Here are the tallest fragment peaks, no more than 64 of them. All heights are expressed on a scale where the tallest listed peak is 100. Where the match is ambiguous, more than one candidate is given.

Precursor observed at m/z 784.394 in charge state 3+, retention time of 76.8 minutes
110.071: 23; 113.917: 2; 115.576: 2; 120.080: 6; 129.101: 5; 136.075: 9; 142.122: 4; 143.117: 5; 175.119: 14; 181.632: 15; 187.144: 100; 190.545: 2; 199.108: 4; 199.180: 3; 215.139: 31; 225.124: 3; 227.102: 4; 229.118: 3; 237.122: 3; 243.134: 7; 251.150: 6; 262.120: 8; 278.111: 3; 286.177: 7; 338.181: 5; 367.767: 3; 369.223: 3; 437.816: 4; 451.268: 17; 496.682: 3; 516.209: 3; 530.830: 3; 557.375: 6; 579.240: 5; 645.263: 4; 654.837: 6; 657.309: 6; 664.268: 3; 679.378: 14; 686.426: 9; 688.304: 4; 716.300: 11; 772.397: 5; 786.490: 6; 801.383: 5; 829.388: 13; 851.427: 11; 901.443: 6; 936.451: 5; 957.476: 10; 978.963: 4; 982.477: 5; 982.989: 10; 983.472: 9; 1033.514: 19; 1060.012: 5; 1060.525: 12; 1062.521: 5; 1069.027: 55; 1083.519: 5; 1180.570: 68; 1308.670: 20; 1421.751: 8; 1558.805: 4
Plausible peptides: {"TIATYNEHLKPTMGDIDLYR": "very high, 99%"}
Modifications: none; Chemical formula: C104H163N27O33S; Calculated mass: 2350.1627 Da; Matched intensity: 70%; Backbone bonds with an ion: 15 of 19; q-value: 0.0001; Neutral mass: 2350.160 Da
Marked peaks: 175.119 [y1]; 338.181 [y2]; 451.268 [y3]; 679.378 [y5]; 851.427 [y7]; 982.477 [y8]; 1083.519 [y9]; 1180.570 [y10]; 1308.670 [y11]; 654.837 [y11^2+]; 1421.751 [y12]; 1558.805 [y13]; 901.443 [y15^2+]; 982.989 [y16^2+]; 1033.514 [y17^2+]; 1069.027 [y18^2+]; 215.139 [b2]; 286.177 [b3]; 1060.012 [y18-18^2+]; 1060.525 [y18-17^2+]; 187.144 [a2]; 199.108 [int PT]; 229.118 [int DI]; 251.150 [int HL]; 110.071 [immonium H]; 136.075 [immonium Y]

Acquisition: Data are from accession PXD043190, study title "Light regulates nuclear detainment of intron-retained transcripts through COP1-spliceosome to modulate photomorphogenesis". The analysed material came from Arabidopsis thaliana. Conditions of this sample: genotype: DCS3 overexpression (HA tag); treatment: immunoprecipitation bait DCS3 (HA tag). For digestion, trypsin was used. Tandem mass spectra were obtained on Orbitrap Fusion by means of HCD fragmentation.